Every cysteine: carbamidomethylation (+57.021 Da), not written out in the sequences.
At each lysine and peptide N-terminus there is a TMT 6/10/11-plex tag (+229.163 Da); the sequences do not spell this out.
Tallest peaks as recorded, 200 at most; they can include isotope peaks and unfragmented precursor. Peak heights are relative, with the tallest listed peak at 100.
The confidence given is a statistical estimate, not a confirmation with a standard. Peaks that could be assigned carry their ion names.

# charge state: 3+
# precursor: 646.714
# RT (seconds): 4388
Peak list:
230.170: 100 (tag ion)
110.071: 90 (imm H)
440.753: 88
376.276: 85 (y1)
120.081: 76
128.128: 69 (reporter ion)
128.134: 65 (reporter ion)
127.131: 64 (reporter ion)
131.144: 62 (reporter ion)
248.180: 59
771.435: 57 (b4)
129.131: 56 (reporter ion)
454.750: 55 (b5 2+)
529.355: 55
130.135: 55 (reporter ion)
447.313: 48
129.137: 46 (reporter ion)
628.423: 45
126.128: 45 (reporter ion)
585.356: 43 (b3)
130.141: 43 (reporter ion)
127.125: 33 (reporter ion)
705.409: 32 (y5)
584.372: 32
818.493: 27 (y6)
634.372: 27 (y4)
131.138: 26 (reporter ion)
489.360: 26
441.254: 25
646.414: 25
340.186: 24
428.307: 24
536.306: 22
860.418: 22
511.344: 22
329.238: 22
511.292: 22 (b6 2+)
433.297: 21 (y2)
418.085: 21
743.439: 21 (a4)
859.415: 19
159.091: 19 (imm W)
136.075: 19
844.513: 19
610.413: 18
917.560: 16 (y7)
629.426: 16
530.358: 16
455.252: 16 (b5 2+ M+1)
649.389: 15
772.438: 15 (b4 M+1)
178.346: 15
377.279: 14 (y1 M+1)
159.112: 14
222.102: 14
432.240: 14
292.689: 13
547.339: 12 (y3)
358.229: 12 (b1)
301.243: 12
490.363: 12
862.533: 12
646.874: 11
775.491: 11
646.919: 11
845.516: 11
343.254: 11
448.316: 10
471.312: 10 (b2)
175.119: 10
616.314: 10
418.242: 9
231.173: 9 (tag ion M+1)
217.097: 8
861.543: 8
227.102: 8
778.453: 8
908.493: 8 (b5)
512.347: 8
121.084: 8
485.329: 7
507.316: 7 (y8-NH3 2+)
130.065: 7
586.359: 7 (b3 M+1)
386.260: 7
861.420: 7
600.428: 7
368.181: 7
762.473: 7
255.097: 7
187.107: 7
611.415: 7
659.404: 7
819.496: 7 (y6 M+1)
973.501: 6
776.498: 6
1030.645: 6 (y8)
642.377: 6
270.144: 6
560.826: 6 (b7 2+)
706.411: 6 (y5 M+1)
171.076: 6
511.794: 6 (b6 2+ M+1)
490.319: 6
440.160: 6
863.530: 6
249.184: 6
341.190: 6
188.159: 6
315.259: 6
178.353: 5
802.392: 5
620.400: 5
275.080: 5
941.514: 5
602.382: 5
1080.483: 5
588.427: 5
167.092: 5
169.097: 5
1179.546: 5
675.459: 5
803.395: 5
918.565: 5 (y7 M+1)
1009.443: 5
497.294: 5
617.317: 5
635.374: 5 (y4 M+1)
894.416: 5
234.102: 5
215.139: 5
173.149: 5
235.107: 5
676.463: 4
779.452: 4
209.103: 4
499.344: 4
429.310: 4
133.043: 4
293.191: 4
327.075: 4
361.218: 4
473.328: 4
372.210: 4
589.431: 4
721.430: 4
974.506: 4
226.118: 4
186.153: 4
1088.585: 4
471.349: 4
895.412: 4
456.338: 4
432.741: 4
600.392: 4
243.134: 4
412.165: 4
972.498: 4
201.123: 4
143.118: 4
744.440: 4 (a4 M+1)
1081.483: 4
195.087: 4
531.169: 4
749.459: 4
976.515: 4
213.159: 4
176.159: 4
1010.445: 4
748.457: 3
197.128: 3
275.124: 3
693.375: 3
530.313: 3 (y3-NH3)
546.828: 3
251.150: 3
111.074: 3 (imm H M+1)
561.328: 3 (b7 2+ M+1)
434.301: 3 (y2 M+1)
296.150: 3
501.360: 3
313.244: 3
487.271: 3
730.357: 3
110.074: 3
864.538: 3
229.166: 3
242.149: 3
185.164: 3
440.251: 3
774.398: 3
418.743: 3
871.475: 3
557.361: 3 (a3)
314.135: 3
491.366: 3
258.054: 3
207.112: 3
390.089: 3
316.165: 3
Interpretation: QINWHLVLASNGK
Est. probability: 0.99
Elemental formula: C83[13C]8H146N22[15N]2O22 | Cleavages seen: 12 of 12 | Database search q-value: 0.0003 | From protein: NBAS subunit of NRZ tethering complex (NBAS, A2RRP1) | Position in protein: 87-99 | Protein's organism: Homo sapiens | Precursor neutral mass: 1937.120 Da | Residues the ladder does not order: none

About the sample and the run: The study covers Homo sapiens and Mus musculus. Digest: trypsin. Mass spectrometer: LTQ Orbitrap. Fragmentation method: HCD.